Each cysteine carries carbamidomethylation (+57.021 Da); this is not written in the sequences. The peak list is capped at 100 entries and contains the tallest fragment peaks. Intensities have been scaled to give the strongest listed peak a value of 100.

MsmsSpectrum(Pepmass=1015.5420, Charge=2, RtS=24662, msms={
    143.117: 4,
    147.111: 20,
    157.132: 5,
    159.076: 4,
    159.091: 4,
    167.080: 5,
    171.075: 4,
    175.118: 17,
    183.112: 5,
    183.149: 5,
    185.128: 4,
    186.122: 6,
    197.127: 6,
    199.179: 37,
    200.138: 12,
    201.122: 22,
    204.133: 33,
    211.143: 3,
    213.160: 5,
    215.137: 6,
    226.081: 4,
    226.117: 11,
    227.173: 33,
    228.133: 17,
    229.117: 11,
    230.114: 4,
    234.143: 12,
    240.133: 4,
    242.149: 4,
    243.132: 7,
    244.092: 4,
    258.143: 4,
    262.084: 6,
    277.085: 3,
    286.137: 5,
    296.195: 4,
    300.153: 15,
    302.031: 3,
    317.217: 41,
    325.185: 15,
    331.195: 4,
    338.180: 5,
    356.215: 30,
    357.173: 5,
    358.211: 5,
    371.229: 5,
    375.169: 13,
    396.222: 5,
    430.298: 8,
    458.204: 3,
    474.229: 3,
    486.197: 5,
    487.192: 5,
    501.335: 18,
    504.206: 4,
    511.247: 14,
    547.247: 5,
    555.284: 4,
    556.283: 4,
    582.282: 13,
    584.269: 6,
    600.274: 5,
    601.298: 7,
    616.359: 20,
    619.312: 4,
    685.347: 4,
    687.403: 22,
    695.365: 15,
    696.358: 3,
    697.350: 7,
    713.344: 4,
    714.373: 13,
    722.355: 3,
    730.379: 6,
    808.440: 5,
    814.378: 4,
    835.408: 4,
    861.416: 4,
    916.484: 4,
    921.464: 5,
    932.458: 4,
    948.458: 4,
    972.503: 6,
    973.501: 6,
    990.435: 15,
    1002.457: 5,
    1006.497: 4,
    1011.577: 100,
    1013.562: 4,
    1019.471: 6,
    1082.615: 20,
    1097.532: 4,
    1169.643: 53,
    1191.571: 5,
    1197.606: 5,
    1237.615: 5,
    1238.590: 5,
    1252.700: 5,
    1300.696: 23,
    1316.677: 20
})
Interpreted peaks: 147.111 y1 +K | 204.133 y2 +G | 317.217 y3 +L | 430.298 y4 +I | 501.335 y5 +A | 616.359 y6 +D | 687.403 y7 +A | 1011.577 y10 +PQV | 1082.615 y11 +A | 1169.643 y12 +S | 1316.677 y13 +M[Oxidation] | 227.173 b2 +LL | 356.215 b3 +E | 601.298 b5 +MN | 714.373 b6 +L | 861.416 b7 +M[Oxidation] | 1019.471 b9 +SA | 186.122 y2-H2O | 584.269 b5-NH3 | 697.350 b6-NH3 | 1002.457 b9-NH3 | 199.179 a2 | 157.132 int(AI-CO) | 159.076 int(SA) | 185.128 int(AI) | 200.138 int(NL-CO) | 215.137 int(LE-CO) | 226.117 int(PQ) | 228.133 int(NL) | 243.132 int(LE) | 286.137 int(VAD) | 300.153 int(DAI) | 325.185 int(PQV) | 357.173 int(VADA) | 375.169 int(NLM[Oxidation]) | 396.222 int(APQV) | 511.247 int(PQVAD) | 582.282 int(PQVADA)
Top hit: LLEMNLM[Oxidation]SAPQVADAILGK (confidence 90%)
Modifications: oxidation on M7 | Monoisotopic mass: 2029.0588 Da | Error: +5.2 ppm | Share of listed intensity explained: 65% | Bonds covered: 14 of 18 | Source protein: Clathrin heavy chain (TRIADDRAFT_51044, B3SAN9) | Residues: 586-604 | Neutral mass: 2029.069 Da | Order not shown by the fragments: M4-N5, P10-V12

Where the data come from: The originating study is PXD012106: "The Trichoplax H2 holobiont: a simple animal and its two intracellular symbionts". Source organism: Trichoplax sp. H2. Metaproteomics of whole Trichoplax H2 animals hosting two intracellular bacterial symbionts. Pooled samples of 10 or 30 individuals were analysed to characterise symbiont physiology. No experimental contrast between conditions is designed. Experimental condition: material: whole animals. Proteins were proteolysed with trypsin. MS instrument: Q Exactive | fragmentation: HCD.